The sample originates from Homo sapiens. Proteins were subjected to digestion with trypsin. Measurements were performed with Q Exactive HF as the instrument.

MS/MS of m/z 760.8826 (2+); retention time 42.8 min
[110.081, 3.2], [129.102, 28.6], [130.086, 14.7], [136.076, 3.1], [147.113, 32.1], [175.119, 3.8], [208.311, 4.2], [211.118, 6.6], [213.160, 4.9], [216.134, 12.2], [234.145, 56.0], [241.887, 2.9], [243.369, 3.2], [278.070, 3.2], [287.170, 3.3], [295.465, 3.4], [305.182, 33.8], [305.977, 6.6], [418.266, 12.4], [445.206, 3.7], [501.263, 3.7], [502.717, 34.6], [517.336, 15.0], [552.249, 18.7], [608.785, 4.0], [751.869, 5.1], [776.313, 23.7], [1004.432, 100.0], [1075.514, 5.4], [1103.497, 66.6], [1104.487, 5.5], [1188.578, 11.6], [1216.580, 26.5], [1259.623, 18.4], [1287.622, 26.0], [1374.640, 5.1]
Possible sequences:
* ARIC(cam)C(cam)DLDVLASK - 0.99
Mods: carbamidomethylation on C4 and carbamidomethylation on C5 | Monoisotopic mass: 1519.7487 Da | Mass error: +1.3 ppm | Matched intensity: 93% | Bond coverage: 8 of 12 | Protein: Propionyl-CoA carboxylase beta chain, mitochondrial (PCCB, P05166) | Residues: 513-525 | Protein's organism: Homo sapiens | Neutral mass: 1519.751 Da
Peak labels: 129.102 [y1-H2O+], 130.086 [y1-NH3+], 147.113 [y1+], 211.118 [b2-NH3+], 213.160 [int. VL], 216.134 [y2-H2O+], 234.145 [y2+], 287.170 [y3-H2O+], 305.182 [y3+], 418.266 [y4+], 445.206 [b7++], 501.263 [b4+], 502.717 [b8++], 517.336 [y5+], 552.249 [b9++], 608.785 [b10++], 751.869 [parent-H2O++], 776.313 [b6+], 1004.432 [b8+], 1103.497 [b9+], 1188.578 [a10+], 1216.580 [b10+], 1259.623 [a11+], 1287.622 [b11+], 1374.640 [b12+]